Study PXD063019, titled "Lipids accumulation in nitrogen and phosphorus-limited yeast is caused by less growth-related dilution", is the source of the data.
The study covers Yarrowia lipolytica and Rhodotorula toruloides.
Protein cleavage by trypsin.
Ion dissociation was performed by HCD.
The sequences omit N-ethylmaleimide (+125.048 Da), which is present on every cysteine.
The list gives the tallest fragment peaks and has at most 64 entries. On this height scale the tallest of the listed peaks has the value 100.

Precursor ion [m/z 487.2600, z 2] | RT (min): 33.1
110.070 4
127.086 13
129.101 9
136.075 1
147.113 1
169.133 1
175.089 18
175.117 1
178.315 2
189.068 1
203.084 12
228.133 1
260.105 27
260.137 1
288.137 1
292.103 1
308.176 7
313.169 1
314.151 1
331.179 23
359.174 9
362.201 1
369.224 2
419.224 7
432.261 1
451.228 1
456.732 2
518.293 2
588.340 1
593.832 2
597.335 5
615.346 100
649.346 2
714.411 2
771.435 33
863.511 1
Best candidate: AMGVPVGGGTK (confidence 99%)
Chemical formula: C41H72N12O13S; Calculated mass: 972.5063 Da; Explained intensity: 87%; Backbone bonds with an ion: 7 of 10
Annotation: y7 615.346, y9 771.435, b3 260.105, a4 331.179, a2 175.089, b2 203.084, y1-H2O 129.101, b4 359.174, y7 2+ 308.176, y5 419.224, y7-H2O 597.335, y6 518.293, y8 714.411, internal MGV 288.137, y4 362.201, internal MG 189.068, y1 147.113